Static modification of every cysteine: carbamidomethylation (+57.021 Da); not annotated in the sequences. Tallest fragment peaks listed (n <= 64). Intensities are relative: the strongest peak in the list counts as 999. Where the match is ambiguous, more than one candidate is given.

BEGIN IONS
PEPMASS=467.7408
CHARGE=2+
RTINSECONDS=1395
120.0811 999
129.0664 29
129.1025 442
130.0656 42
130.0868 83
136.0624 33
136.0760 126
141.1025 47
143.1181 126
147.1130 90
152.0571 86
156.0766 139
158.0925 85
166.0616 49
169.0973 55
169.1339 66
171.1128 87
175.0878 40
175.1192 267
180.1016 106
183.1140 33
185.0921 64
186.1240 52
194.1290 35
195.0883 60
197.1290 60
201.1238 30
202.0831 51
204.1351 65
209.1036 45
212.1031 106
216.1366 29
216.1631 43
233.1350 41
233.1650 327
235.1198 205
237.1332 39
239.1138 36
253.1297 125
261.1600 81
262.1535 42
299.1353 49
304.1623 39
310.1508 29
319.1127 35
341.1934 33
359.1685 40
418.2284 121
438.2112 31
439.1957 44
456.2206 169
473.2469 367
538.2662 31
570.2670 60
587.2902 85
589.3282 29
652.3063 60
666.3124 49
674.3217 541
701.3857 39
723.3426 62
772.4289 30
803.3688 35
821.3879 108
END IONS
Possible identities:
1. LFSNPNSR - high
Calculated monoisotopic mass: 933.4668 Da
Matched intensity: 51%
Bonds covered: 6 of 7
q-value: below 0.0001
From protein: Membrane protein (dedA, B4EZF6)
Taxon: Proteus mirabilis
Precursor neutral mass: 933.467 Da
Residues whose order the peaks leave open: P5-N6
Assigned peaks:
  120.0811 Imm-F
  674.3217 y6
  473.2469 y4
  233.1650 a2
  175.1192 y1
  456.2206 y4-NH3
  821.3879 y7
  212.1031 int. NP
  158.0925 y1-NH3
  587.2902 y5
  261.1600 b2
  570.2670 y5-NH3
  202.0831 int. SN
  299.1353 int. SNP
  262.1535 y2
  359.1685 y3-NH3

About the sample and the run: The study covers Candida albicans and Proteus mirabilis HI4320. Experimental condition: strain: HI4320; medium: KBM cell culture medium; treatment: none (unconditioned medium); time: 5 h. The digesting enzyme was trypsin. The mass spectrometer was Q Exactive HF.